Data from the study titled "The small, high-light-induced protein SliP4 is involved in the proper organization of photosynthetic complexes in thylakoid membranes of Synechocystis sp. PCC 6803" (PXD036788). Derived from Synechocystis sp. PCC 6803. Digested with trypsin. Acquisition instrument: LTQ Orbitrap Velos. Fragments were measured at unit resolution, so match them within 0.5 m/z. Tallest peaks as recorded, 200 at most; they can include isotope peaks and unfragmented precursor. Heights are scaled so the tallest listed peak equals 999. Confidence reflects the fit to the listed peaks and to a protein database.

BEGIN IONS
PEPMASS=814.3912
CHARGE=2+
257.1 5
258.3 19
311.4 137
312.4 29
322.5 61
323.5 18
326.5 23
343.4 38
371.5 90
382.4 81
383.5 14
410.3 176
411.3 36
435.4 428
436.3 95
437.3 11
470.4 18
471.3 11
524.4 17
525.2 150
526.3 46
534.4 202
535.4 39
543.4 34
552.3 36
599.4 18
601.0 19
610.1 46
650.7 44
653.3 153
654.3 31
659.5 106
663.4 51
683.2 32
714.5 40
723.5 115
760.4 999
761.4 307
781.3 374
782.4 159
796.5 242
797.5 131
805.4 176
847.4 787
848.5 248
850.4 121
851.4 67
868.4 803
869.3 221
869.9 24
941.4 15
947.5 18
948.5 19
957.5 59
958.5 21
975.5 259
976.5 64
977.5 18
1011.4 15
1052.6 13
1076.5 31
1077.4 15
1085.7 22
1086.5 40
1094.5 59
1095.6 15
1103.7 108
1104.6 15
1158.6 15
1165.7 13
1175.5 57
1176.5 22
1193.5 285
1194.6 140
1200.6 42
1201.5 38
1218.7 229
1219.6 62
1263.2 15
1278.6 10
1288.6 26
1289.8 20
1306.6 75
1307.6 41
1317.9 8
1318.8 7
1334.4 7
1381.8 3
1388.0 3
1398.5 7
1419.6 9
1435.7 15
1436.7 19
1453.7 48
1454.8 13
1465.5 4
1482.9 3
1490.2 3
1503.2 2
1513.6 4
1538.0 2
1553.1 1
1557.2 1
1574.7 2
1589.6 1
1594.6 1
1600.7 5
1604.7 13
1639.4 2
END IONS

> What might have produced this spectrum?
[-17.0265]-QAQVDQQSPEVLM[+15.9949]R (confident, 99%)

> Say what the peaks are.
435.4 (y3), 534.4 (y4), 663.4 (y5), 760.4 (y6), 847.4 (y7), 975.5 (y8), 1103.7 (y9), 552.3 (y9 2+), 1218.7 (y10), 659.5 (y11 2+), 723.5 (y12 2+), 410.3 (b4), 525.2 (b5), 653.3 (b6), 781.3 (b7), 868.4 (b8), 1094.5 (b10), 1193.5 (b11), 1306.6 (b12), 1453.7 (b13), 957.5 (y8-H2O), 1085.7 (y9-H2O), 1086.5 (y9-NH3), 1200.6 (y10-H2O), 714.5 (y12-H2O 2+), 850.4 (b8-H2O), 1076.5 (b10-H2O), 1175.5 (b11-H2O), 1288.6 (b12-H2O), 805.4 (p-H2O 2+), 411.3 (b4 13C), 436.3 (y3 13C), 526.3 (b5 13C), 535.4 (y4 13C), 654.3 (b6 13C), 761.4 (y6 13C), 782.4 (b7 13C), 848.5 (y7 13C), 869.3 (b8 13C), 976.5 (y8 13C), 1095.6 (b10 13C), 1104.6 (y9 13C), 1194.6 (b11 13C), 1219.6 (y10 13C), 1307.6 (b12 13C), 1454.8 (b13 13C)

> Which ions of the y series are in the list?
y3, y4, y5, y6, y7, y8, y9, y10, y11 and y12.